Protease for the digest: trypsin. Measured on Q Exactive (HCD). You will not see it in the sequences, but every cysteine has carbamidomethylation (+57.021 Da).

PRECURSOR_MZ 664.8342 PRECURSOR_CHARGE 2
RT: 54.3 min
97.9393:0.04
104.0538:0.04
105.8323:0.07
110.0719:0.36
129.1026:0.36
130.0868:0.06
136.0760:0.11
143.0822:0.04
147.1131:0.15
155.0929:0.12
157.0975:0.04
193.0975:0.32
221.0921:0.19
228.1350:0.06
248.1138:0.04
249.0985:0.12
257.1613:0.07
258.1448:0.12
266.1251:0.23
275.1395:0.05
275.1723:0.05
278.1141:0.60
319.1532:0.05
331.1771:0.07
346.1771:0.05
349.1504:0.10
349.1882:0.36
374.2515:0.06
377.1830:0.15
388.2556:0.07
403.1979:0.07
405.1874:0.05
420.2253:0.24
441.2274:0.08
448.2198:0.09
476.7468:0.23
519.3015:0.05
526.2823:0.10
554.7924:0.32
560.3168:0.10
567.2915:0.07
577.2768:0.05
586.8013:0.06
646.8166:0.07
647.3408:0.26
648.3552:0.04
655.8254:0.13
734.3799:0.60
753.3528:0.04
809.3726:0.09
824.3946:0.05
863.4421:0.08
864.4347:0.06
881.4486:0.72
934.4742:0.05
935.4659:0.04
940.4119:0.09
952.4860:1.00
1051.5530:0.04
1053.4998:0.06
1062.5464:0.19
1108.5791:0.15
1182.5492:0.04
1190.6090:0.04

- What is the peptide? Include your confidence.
  GYGVAFSSGERAK
ID confidence: 0.99

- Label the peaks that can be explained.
  y1-H2O (129.1026), y1-NH3 (130.0868), immonium Y (136.0760), y1 (147.1131), internal GV (157.0975), a2 (193.0975), b2 (221.0921), internal GVA (228.1350), b3 (278.1141), a4 (349.1882), y3 (374.2515), b4 (377.1830), a5 (420.2253), y8++ (441.2274), b5 (448.2198), y9++ (476.7468), y10++ (526.2823), y11++ (554.7924), y5 (560.3168), b6-H2O (577.2768), precursor-H2O++ (655.8254), y7 (734.3799), y8-H2O (863.4421), y8 (881.4486), y9-H2O (934.4742), y9-NH3 (935.4659), y9 (952.4860), y10 (1051.5530), y11 (1108.5791), b12 (1182.5492)

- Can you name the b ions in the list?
  b2, b3, b4, b5 and b12.

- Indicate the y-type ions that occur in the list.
  y1, y3, y5, y7, y8, y9, y10 and y11.